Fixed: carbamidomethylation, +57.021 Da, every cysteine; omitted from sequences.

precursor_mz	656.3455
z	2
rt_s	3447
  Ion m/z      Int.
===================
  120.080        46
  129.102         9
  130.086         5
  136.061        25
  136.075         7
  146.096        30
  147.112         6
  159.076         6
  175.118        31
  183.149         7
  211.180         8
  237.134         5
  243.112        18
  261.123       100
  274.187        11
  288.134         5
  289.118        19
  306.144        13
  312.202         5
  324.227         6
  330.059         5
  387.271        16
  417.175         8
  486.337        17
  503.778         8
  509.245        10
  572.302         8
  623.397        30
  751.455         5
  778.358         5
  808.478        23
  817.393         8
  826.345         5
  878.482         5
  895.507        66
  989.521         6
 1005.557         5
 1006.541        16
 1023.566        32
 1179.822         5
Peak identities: 175.118 [y1]; 274.187 [y2]; 387.271 [y3]; 486.337 [y4]; 623.397 [y5]; 312.202 [y5^2]; 751.455 [y6]; 808.478 [y7]; 895.507 [y8]; 1023.566 [y9]; 289.118 [b2]; 417.175 [b3]; 826.345 [b7]; 878.482 [y8-17]; 1005.557 [y9-18]; 1006.541 [y9-17]; 503.778 [y9-17^2]; 261.123 [a2]; 237.134 [int HV]; 120.080 [F immonium]
Peptide: [Delta:H(2)C(2)]-DFQSGQHVIVR 0.85
Modified residues: an acetaldehyde adduct on the N-terminus
Calculated monoisotopic mass: 1310.6731 Da
Bonds covered: 9 of 10
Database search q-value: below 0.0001
Taxon: Homo sapiens
Observed mass: 1310.676 Da
Residues the ladder does not order: D1-F2

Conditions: Species of origin: Homo sapiens. Sample details: strain: OCI-AML5; material: cells. The proteins underwent trypsin digestion. Instrument used: Q Exactive HF. Fragmentation used: HCD.